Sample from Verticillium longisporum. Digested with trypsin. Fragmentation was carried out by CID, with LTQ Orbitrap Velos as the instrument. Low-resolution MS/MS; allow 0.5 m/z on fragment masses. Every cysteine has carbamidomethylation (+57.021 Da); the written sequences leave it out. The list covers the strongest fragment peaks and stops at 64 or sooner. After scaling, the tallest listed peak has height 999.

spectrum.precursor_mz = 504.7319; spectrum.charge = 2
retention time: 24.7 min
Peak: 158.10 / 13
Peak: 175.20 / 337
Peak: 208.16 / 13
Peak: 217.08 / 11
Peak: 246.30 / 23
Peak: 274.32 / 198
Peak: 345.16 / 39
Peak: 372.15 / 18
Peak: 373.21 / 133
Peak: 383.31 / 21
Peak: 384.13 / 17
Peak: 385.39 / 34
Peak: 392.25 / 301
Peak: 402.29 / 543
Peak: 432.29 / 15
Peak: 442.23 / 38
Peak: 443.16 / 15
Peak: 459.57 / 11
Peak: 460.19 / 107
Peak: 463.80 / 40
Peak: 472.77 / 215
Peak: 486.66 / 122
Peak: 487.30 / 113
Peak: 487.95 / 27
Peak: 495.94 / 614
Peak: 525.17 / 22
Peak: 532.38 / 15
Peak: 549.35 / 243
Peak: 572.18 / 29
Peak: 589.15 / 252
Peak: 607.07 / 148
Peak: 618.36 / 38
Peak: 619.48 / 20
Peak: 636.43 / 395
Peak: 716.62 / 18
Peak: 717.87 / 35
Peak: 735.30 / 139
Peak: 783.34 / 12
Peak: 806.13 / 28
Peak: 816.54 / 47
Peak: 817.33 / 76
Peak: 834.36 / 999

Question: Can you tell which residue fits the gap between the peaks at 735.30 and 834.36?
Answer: A residue mass of 99.07, that of valine (V), matches the observed gap of 99.06.

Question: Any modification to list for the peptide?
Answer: Yes, it bears cyclisation to pyroglutamate on the N-terminus and oxidation on M5.

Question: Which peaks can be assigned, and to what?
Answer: 175.20 (y1), 274.32 (y2), 402.29 (y3), 549.35 (y4), 636.43 (y5), 392.25 (y6^2), 373.21 (b3), 460.19 (b4), 735.30 (b6), 834.36 (b7), 385.39 (y3-NH3), 618.36 (y5-H2O), 383.31 (y6-H2O^2), 208.16 (b2-H2O), 442.23 (b4-H2O), 589.15 (b5-H2O), 817.33 (b7-NH3), 345.16 (a3), 495.94 (p-H2O^2), 619.48 (y5-H2O+i)

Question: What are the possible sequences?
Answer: [-17.0265]-QNFSM[+15.9949]QVR (prob. 99%)

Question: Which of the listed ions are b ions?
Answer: b3, b4, b6 and b7.